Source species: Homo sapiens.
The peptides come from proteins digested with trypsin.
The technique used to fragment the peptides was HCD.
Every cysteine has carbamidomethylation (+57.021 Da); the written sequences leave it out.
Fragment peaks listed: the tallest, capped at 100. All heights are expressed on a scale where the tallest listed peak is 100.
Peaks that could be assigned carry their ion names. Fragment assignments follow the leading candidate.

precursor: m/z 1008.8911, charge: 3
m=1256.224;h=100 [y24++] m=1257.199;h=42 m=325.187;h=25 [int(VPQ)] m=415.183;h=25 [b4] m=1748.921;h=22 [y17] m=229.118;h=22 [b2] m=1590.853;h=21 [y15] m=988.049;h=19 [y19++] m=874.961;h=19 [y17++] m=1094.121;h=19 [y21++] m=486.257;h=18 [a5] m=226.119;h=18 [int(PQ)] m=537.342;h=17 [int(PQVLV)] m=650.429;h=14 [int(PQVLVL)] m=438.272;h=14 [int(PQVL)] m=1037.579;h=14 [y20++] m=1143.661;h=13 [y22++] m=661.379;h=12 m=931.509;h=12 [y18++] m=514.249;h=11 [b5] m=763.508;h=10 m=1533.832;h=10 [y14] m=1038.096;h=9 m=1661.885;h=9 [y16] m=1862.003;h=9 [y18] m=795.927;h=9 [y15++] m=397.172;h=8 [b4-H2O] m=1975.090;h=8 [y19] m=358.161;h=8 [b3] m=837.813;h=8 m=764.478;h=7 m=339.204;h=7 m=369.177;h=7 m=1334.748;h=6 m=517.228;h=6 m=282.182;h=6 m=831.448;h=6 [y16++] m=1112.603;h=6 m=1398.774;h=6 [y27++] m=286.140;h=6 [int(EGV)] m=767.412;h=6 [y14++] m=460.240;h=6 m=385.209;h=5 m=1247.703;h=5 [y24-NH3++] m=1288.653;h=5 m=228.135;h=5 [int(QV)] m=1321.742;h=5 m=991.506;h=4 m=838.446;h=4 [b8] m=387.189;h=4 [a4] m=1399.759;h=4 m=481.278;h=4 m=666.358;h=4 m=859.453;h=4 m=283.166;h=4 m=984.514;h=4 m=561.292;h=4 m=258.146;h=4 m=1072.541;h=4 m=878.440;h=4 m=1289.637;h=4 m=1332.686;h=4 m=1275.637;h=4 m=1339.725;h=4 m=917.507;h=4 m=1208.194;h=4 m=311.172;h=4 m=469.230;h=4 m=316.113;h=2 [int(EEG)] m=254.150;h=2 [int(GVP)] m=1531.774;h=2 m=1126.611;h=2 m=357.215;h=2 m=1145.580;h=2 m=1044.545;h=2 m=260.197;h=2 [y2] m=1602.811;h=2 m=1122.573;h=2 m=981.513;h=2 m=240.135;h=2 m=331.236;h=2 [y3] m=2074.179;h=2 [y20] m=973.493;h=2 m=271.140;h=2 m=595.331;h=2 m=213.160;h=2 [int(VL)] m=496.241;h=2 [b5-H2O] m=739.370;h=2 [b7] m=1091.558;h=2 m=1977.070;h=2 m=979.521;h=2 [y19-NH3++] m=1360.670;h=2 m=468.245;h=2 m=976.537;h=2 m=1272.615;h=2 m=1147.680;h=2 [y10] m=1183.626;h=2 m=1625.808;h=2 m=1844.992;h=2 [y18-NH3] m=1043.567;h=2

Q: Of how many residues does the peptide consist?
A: A total of 29 residues.

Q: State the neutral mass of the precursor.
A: (m/z − 1.00728) × 3 = 3023.651 Da.

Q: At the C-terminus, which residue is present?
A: K = lysine.

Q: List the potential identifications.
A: VEEGVPQVLVLISAGPSSDEIRYGVVALK (99%)

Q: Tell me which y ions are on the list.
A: y2, y3, y10, y14, y15, y16, y17, y18, y19, y20, y21, y22, y24 and y27.